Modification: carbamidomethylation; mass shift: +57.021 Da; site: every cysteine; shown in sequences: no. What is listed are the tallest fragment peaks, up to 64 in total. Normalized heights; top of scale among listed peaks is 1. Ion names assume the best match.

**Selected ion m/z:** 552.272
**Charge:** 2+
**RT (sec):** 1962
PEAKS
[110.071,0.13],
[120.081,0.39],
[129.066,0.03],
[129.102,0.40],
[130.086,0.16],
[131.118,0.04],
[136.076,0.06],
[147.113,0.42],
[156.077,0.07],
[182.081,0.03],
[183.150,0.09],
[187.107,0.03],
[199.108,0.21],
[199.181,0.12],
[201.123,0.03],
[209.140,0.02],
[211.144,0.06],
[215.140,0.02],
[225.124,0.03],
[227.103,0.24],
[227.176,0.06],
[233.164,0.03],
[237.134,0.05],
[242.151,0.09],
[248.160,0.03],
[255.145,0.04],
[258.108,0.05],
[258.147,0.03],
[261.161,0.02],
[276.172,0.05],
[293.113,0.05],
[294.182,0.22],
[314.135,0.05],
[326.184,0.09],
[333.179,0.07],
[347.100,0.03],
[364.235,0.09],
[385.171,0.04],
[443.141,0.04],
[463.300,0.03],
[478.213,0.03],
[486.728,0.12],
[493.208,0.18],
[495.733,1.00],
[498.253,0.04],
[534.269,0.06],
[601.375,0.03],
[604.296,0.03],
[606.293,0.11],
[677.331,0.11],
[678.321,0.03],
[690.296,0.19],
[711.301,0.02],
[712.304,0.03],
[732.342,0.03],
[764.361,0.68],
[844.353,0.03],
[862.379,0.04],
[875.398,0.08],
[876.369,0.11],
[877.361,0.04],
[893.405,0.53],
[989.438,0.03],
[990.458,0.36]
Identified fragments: 129.10 y1-H2O; 130.09 y1-NH3; 147.11 y1; 183.15 a2; 199.11 internal PE-CO; 211.14 b2; 227.10 internal PE; 258.15 y2-H2O; 314.14 internal PES; 333.18 y3; 347.10 internal CGE; 385.17 internal PESA; 486.73 y9-H2O(2+); 493.21 y4; 495.73 y9(2+); 498.25 b5; 606.29 y5; 677.33 y6; 764.36 y7; 875.40 y8-H2O; 893.41 y8; 990.46 y9
Assignment: IPESAICGEK (0.90)
Modifications: only the fixed ones
Chemical formula: C46H78N12O17S
Calculated monoisotopic mass: 1102.5329 Da
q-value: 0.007
Protein: Serotransferrin (tfa, B8JL43)
Protein's organism: Danio rerio
Observed mass: 1102.529 Da
Residues whose order the peaks leave open: G8-E9

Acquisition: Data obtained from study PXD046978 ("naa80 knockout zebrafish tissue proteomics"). This sample is of Danio rerio origin. Conditions of this sample: material: gut; genotype: wild type. Proteins were proteolysed with trypsin. The measurements used Orbitrap Exploris 480 as the mass spectrometer and HCD for fragmentation.